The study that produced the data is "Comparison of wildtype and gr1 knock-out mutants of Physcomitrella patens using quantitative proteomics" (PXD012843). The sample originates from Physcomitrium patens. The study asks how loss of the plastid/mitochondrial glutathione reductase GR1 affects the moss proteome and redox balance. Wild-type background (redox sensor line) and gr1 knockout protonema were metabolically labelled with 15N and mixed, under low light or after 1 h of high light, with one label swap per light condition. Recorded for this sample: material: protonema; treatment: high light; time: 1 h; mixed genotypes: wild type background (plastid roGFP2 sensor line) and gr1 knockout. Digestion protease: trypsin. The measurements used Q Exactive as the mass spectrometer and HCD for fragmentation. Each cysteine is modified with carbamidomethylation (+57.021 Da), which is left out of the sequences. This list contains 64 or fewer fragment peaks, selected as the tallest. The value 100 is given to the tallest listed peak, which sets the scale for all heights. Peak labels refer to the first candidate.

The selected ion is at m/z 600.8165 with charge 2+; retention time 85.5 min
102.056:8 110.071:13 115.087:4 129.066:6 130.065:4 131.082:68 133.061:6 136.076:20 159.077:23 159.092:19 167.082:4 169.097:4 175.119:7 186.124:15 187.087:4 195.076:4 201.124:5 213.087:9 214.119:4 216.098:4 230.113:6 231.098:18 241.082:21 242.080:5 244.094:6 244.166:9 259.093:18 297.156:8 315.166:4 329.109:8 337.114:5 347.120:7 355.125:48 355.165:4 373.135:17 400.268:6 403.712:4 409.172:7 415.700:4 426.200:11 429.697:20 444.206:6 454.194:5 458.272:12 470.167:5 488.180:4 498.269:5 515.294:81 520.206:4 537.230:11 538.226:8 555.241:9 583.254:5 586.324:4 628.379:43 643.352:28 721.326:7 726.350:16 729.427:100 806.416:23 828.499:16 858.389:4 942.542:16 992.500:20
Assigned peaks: 175.12 = y1 +R, 458.27 = y4 +PSV, 515.29 = y5 +G, 628.38 = y6 +L, 729.43 = y7 +T, 828.50 = y8 +V, 942.54 = y9 +N, 259.09 = b2 +EE, 373.14 = b3 +N, 498.27 = y5-17, 241.08 = b2-18, 355.13 = b3-18, 454.19 = b4-18, 555.24 = b5-18, 102.06 = a1, 231.10 = a2, 186.12 = internal-NV-28, 201.12 = internal-VT, 214.12 = internal-NV, 216.10 = internal-EN-28, 244.09 = internal-EN, 297.16 = internal-NVT-18, 315.17 = internal-NVT, 444.21 = internal-ENVT
First choice: EENVTLGPSVR
How sure: 99%
Modifications: none | Formula: C50H85N15O19 | Calculated monoisotopic mass: 1199.6146 Da | Mass error: +3.2 ppm | Intensity explained: 53% | Cleavages seen: 7 of 10 | Observed mass: 1199.618 Da | Residues the ladder does not order: P8-V10